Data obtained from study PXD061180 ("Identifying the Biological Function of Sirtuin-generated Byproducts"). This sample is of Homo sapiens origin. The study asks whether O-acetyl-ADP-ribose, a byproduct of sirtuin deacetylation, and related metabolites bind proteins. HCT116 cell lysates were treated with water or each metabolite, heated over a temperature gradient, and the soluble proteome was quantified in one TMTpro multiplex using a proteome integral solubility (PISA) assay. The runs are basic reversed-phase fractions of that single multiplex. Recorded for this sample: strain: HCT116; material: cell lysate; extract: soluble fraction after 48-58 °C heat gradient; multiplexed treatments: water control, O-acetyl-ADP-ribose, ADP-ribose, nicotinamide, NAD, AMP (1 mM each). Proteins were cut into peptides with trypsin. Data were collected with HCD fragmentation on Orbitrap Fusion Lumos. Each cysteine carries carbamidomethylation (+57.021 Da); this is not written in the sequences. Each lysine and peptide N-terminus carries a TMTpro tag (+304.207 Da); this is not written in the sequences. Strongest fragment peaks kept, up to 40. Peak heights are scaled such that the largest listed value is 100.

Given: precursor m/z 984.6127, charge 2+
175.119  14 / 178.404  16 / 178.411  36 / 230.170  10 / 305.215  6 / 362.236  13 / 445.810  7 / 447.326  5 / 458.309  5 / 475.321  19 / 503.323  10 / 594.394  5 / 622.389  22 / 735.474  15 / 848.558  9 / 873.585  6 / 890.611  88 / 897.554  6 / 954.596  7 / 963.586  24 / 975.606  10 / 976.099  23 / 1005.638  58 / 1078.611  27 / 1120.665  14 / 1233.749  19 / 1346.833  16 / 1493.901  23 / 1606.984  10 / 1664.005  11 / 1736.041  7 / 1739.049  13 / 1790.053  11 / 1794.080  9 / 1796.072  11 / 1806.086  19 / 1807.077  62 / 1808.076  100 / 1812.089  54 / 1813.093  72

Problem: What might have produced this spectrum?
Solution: GLFIIDDKGILR (99%)

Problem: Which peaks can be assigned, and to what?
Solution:
- 175.119: y1
- 305.215: whole tag
- 362.236: b1
- 447.326: a2
- 458.309: y4
- 475.321: b2
- 503.323: y6 2+
- 594.394: a3
- 622.389: b3
- 735.474: b4
- 848.558: b5
- 873.585: y5-NH3
- 890.611: y5
- 897.554: b11 2+
- 963.586: b6
- 975.606: p-H2O 2+
- 976.099: p-NH3 2+
- 1005.638: y6
- 1078.611: b7
- 1120.665: y7
- 1233.749: y8
- 1346.833: y9
- 1493.901: y10
- 1606.984: y11
- 1664.005: b10-NH3

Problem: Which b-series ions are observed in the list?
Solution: b1, b2, b3, b4, b5, b6, b7 and b11.

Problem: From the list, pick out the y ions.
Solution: y1, y4, y5, y6, y7, y8, y9, y10 and y11.